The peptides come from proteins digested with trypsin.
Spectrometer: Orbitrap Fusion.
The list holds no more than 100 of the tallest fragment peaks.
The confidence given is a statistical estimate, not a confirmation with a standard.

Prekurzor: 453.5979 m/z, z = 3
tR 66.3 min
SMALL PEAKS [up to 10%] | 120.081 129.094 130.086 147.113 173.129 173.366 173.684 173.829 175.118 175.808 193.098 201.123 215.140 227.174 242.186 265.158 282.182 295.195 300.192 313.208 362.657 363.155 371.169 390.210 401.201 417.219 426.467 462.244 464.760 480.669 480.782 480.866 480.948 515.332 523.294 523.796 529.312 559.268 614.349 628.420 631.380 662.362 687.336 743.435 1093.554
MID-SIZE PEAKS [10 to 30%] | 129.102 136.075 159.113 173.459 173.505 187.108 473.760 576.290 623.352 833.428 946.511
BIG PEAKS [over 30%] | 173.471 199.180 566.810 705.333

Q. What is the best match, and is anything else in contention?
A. ILSVIKEWGTGR
P(correct): 0.99

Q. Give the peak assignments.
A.
y(1) +R 175.12
y(4) +GTG 390.21
y(5) +W 576.29
y(6) +E 705.33
y(7) +K 833.43
y(7)^2 417.22
y(8) +I 946.51
y(8)^2 473.76
y(9)^2 +V 523.29
y(10)^2 +S 566.81
y(11)^2 +L 623.35
b(2) +IL 227.17
y(5)-NH3 559.27
y(11)-H2O^2 614.35
a(2) 199.18
int(SV-CO) 159.11
int(LS-CO) 173.13
int(SV) 187.11
int(LS) 201.12
int(IK) 242.19
int(LSV-H2O) 282.18
int(LSV) 300.19
y(9)^2+i 523.80

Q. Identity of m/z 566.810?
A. mz=566.810; ion=y(10)^2; description=the last 10 residues (SVIKEWGTGR), charge 2+

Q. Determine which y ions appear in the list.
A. y1, y4, y5, y6, y7, y8, y9, y10 and y11.

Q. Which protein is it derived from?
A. Calcium-transporting ATPase (ATP2A1, A0A8D1AY45), residues 544 to 555 (not unique: other genes encoding it, 4).